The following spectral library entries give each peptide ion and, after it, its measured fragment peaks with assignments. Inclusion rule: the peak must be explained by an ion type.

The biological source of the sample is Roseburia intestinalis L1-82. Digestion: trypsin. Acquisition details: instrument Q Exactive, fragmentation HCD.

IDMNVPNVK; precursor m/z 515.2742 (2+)
72.081,18 [imm(V)]; 84.081,10 [imm(K-NH3)]; 86.097,100 [imm(L/I)]; 87.056,4 [imm(N)]; 88.040,2 [imm(D)]; 104.053,14 [imm(M)]; 129.102,12 [y1-H2O]; 130.086,5 [y1-NH3]; 147.113,7 [y1]; 186.124,2 [internal NV-CO]
197.128,1 [internal VP]; 201.123,13 [a2]; 212.103,9 [internal PN]; 214.119,2 [internal NV]; 219.079,2 [internal DM-CO]; 229.118,13 [b2]; 229.155,1 [y2-NH3]; 246.091,4 [internal MN]; 246.181,4 [y2]; 247.074,2 [internal DM]
311.171,8 [internal NVP]; 343.198,1 [y3-NH3]; 345.159,1 [internal MNV]; 360.224,1 [y3]; 361.117,4 [internal DMN]; 439.266,1 [y4-H2O]; 440.248,2 [y4-NH3]; 457.276,35 [y4]; 460.186,1 [internal DMNV]; 474.202,1 [b4]
556.345,5 [y5]; 670.388,5 [y6]; 801.428,7 [y7]; 916.455,7 [y8]
Confidence in the match: 0.99

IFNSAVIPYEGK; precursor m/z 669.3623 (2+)
102.055,3 [imm(E)]; 120.081,83 [imm(F)]; 129.102,47 [y1-H2O]; 130.086,4 [y1-NH3]; 136.076,7 [imm(Y)]; 147.113,6 [y1]; 171.113,3 [internal AV]; 174.087,4 [internal NS-CO]; 186.124,5 [y2-H2O]; 187.108,3 [y2-NH3]
202.082,12 [internal NS]; 204.134,15 [y2]; 233.128,7 [internal PY-CO]; 233.165,63 [a2]; 234.123,2 [internal FN-CO]; 240.134,3 [internal SAV-H2O]; 255.109,4 [internal NSA-H2O]; 258.145,7 [internal SAV]; 261.123,11 [internal PY]; 261.160,25 [b2]
262.118,13 [internal FN]; 273.119,14 [internal NSA]; 315.166,11 [y3-H2O]; 331.140,5 [internal FNS-H2O]; 333.177,13 [y3]; 349.150,3 [internal FNS]; 371.228,2 [internal SAVI]; 372.188,13 [internal NSAV]; 375.202,5 [b3]; 390.166,16 [internal PYE]
420.187,3 [internal FNSA]; 444.223,2 [b4-H2O]; 447.187,3 [internal PYEG]; 496.240,5 [y4]; 503.251,2 [internal IPYE]; 515.258,2 [b5-H2O]; 533.272,2 [b5]; 575.283,7 [y5-H2O]; 593.293,100 [y5]; 615.313,3 [b6-NH3]
632.339,2 [b6]; 706.376,21 [y6]; 805.445,13 [y7]; 876.482,7 [y8]; 963.515,8 [y9]; 1077.559,10 [y10]
Confidence in the match: 0.99

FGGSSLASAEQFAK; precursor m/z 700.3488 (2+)
101.071,5 [imm(Q)]; 102.055,4 [imm(E)]; 115.050,2 [internal GG]; 120.081,100 [imm(F)]; 129.102,17 [y1-H2O]; 130.086,8 [y1-NH3]; 145.061,4 [internal GS]; 147.113,15 [y1]; 159.076,2 [internal AS]; 177.102,13 [a2]
200.139,3 [y2-H2O]; 201.087,3 [internal AE]; 201.123,6 [y2-NH3]; 202.082,6 [internal GGS]; 205.097,39 [b2]; 214.082,5 [internal GSS-H2O]; 218.150,13 [y2]; 219.113,2 [internal FA]; 232.092,2 [internal GSS]; 240.097,2 [internal EQ-H2O]
254.149,3 [internal SLA-H2O]; 258.108,5 [internal EQ]; 262.118,20 [b3]; 272.159,2 [internal SLA]; 276.134,3 [internal QF]; 288.119,3 [internal SAE]; 289.113,2 [internal GGSS]; 321.155,7 [a4]; 329.145,4 [internal AEQ]; 331.140,9 [b4-H2O]
347.171,2 [internal QFA]; 349.150,7 [b4]; 359.154,2 [internal ASAE]; 365.217,14 [y3]; 416.177,3 [internal SAEQ]; 417.213,3 [y8-H2O²⁺]; 418.172,5 [b5-H2O]; 475.266,3 [y4-H2O]; 476.214,2 [internal AEQF]; 476.251,5 [y4-NH3]
493.276,10 [y4]; 531.255,3 [b6-H2O]; 622.319,9 [y5]; 693.355,12 [y6]; 780.387,42 [y7]; 833.413,3 [y8-H2O]; 834.403,3 [y8-NH3]; 851.424,53 [y8]; 964.508,18 [y9]; 1051.540,15 [y10]
1138.573,4 [y11]; 1195.594,5 [y12]; 1252.615,8 [y13]
Confidence in the match: 0.99

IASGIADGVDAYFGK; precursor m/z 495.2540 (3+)
120.081,65 [imm(F)]; 129.102,74 [y1-H2O]; 130.086,19 [y1-NH3]; 136.076,100 [imm(Y)]; 141.066,8 [internal AS-H2O]; 143.118,21 [internal GI-CO]; 145.061,6 [internal SG]; 147.113,30 [y1]; 157.097,10 [internal GV]; 157.133,41 [a2]
159.076,22 [internal AS]; 171.113,8 [internal GI]; 173.056,4 [internal DG]; 185.128,40 [b2]; 186.124,17 [y2-H2O]; 187.071,26 [internal AD]; 187.107,6 [y2-NH3]; 198.087,8 [internal ASG-H2O]; 204.134,73 [y2]; 207.113,11 [internal AY-CO]
215.103,4 [internal VD]; 216.098,7 [internal ASG]; 235.107,7 [internal AY]; 240.134,5 [internal SGI-H2O]; 242.150,4 [internal GIA]; 244.092,6 [internal ADG]; 258.145,22 [internal SGI]; 272.124,8 [internal DGV]; 272.160,4 [b3]; 283.143,9 [internal YF-CO]
286.139,4 [internal VDA]; 301.187,21 [a4]; 311.139,4 [internal YF]; 311.171,13 [b4-H2O]; 329.181,37 [b4]; 350.134,30 [internal DAY]; 351.202,81 [y3]; 357.176,6 [internal GIAD]; 414.271,16 [a5]; 424.255,5 [b5-H2O]
442.266,18 [b5]; 497.236,4 [y4-NH3]; 513.304,6 [b6]; 514.266,35 [y4]; 585.303,30 [y5]; 657.357,4 [a8]; 667.338,4 [b8-H2O]; 682.316,6 [y6-H2O]; 685.350,7 [b8]; 700.329,79 [y6]
799.396,6 [y7]; 856.419,8 [y8]; 971.444,5 [y9]; 1042.480,4 [y10]
Confidence in the match: 0.99

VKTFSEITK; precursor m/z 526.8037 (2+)
74.061,5 [imm(T)]; 84.045,2 [imm(E-H2O)]; 84.081,38 [imm(K-NH3)]; 86.097,20 [imm(L/I)]; 101.108,2 [imm(K)]; 102.055,3 [imm(E)]; 120.081,7 [imm(F)]; 129.102,100 [y1-H2O]; 130.086,7 [y1-NH3]; 147.113,10 [y1]
211.144,1 [b2-NH3]; 228.171,7 [b2]; 230.150,1 [y2-H2O]; 248.160,5 [y2]; 361.242,2 [y3]; 465.198,3 [internal TFSE]; 468.262,1 [y8-H2O²⁺]; 477.269,6 [y8²⁺]; 517.794,1 [p-H2O²⁺]; 577.318,2 [y5]
724.384,5 [y6]; 807.426,2 [y7-H2O]; 825.435,20 [y7]
Confidence in the match: 0.99